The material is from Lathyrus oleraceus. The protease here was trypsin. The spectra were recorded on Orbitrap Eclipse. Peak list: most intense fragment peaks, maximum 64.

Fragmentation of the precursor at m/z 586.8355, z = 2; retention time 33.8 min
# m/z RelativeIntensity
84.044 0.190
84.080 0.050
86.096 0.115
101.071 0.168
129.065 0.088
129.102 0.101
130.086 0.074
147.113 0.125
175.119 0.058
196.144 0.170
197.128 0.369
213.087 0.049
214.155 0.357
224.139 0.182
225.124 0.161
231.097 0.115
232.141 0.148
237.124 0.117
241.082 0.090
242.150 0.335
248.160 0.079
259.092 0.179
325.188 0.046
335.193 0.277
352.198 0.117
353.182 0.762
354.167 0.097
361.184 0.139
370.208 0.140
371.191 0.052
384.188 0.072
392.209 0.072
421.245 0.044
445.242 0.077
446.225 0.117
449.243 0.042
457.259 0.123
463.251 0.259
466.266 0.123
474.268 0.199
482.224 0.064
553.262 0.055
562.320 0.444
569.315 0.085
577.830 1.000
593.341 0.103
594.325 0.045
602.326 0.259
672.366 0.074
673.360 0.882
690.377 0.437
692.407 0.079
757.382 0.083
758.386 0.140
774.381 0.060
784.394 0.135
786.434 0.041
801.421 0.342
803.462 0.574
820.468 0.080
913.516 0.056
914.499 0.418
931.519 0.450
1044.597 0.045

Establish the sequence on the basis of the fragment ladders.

In neutral form, the 2+ precursor at m/z 586.8355 has a mass of 1171.656 Da.

y ladder from the C-terminus, baseline water + proton = 19.018:
y1 147.113: +128.095 = K
y2 248.160: +101.047 = T
y3 335.193: +87.033 = S
y4 463.251: +128.058 = Q
y5 562.320: +99.069 = V
y6 690.377: +128.057 = Q
y7 803.462: +113.085 = L/I
y8 931.519: +128.057 = Q
y9 1044.597: +113.078 = L/I
Intact peptide (MH+) less the final y ion: 128.07 = Q

b-ion series, N-terminus onward, starting at 1.007 (a proton):
b2 242.150: +241.143 = a mass that would fit L/I + Q
b3 370.208: +128.058 = Q

QLQLQVQSTK matches; calculated mass 1171.656 Da. The ladders do not distinguish L from I.

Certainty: firm
Fragment matches:
84.04 → imm Q-NH3
84.08 → imm K-NH3
86.10 → imm L/I
101.07 → a1+
129.10 → y1-H2O+
130.09 → y1-NH3+
147.11 → y1+
214.16 → a2+
224.14 → b2-H2O+
225.12 → b2-NH3+
242.15 → b2+
248.16 → y2+
335.19 → y3+
352.20 → b3-H2O+
353.18 → b3-NH3+
370.21 → b3+
445.24 → y4-H2O+
446.23 → y4-NH3+
457.26 → y8-H2O++
463.25 → y4+
466.27 → y8++
562.32 → y5+
577.83 → precursor-H2O++
593.34 → b5-H2O+
594.33 → b5-NH3+
672.37 → y6-H2O+
690.38 → y6+
692.41 → b6-H2O+
786.43 → y7-NH3+
803.46 → y7+
820.47 → b7-H2O+
913.52 → y8-H2O+
914.50 → y8-NH3+
931.52 → y8+
1044.60 → y9+